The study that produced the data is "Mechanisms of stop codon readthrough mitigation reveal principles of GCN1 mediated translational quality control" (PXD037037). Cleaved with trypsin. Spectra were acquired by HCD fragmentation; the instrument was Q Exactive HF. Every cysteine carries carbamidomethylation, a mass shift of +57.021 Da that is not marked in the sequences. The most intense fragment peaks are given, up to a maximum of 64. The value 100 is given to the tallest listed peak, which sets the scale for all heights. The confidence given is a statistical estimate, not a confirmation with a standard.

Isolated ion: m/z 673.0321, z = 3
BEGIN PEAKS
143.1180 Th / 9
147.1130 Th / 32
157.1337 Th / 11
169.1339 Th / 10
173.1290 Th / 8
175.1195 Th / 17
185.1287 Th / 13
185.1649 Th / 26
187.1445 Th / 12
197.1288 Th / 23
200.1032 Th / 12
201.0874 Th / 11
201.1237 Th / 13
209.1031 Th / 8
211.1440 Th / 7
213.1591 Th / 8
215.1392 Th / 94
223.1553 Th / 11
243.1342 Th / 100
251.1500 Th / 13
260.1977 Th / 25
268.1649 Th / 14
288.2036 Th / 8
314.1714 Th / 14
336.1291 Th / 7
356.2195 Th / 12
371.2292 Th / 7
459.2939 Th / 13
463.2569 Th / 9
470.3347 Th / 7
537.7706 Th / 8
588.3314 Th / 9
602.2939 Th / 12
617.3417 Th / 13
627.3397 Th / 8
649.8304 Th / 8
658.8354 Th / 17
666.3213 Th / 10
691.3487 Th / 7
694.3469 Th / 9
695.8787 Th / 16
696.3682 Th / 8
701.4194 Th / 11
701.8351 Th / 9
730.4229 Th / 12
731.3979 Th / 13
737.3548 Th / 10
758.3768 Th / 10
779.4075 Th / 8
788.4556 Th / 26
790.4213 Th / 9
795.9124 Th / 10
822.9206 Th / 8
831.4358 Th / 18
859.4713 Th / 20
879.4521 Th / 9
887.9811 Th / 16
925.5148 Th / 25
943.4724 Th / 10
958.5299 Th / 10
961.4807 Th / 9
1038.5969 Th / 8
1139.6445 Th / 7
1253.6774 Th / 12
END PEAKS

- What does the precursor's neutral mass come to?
  Result 2016.074 Da; calc: (m/z − 1.00728) × 3.

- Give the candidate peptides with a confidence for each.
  {"LELAEAHNTIHSLEAQLK": "very high, 99%"}

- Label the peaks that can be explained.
  147.1130: y1, 157.1337: internal LA-CO, 173.1290: internal SL-CO, 185.1287: internal LA, 200.1032: internal AQ, 201.0874: internal AE, 201.1237: internal SL, 209.1031: internal AH, 215.1392: a2, 223.1553: internal IH-CO, 243.1342: b2, 251.1500: internal IH, 260.1977: y2, 314.1714: internal ELA, 356.2195: b3, 371.2292: y3-NH3, 459.2939: y4, 463.2569: y8++, 588.3314: y5, 627.3397: b6, 649.8304: b12-H2O++, 658.8354: b12++, 695.8787: y12++, 701.4194: y6, 731.3979: y13++, 788.4556: y7, 795.9124: y14++, 822.9206: y15-NH3++, 831.4358: y15++, 879.4521: b16++, 887.9811: y16++, 925.5148: y8, 961.4807: b9-H2O, 1038.5969: y9, 1139.6445: y10, 1253.6774: y11
Probably co-isolated: GHPIGATGVAQAVELSNQLR/3 at m/z 673.37, with 175.1195: y1, 288.2036: y2, 617.3417: y5, 730.4229: y6, 790.4213: b9, 859.4713: y7, 958.5299: y8